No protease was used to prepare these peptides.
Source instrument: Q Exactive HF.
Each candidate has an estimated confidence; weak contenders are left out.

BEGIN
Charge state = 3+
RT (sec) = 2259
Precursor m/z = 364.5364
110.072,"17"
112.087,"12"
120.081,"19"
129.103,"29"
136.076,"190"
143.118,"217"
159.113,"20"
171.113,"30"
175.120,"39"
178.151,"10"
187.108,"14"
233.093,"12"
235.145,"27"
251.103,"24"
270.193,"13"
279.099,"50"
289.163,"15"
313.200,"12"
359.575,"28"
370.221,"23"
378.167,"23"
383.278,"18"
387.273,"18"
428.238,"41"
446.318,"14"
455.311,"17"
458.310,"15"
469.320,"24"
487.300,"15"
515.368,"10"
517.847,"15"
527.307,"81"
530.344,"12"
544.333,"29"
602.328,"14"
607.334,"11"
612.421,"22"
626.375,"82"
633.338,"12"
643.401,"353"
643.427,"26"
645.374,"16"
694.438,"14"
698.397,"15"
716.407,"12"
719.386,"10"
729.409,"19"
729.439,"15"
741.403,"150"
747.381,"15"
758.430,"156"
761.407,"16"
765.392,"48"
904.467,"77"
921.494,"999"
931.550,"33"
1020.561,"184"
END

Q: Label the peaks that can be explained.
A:
175.120 → y(1) +R
289.163 → y(2) +N
544.333 → y(4) +VR
643.401 → y(5) +V
758.430 → y(6) +D
921.494 → y(7) +Y
1020.561 → y(8) +V
171.113 → b(2) +AV
428.238 → y(3)-NH3
527.307 → y(4)-NH3
626.375 → y(5)-NH3
741.403 → y(6)-NH3
904.467 → y(7)-NH3
143.118 → a(2)
251.103 → int. YD-CO
279.099 → int. YD
370.221 → int. VRN
378.167 → int. VYD
112.087 → R-NH3 immonium
136.076 → Y immonium

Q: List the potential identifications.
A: AVYDVVRNR
Match confidence: 99%

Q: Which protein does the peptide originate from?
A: Adhesion G-protein coupled receptor V1 (ADGRV1, Q8WXG9), residues 912 to 920.

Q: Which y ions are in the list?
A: y1, y2, y4, y5, y6, y7 and y8.

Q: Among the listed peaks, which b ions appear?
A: b2.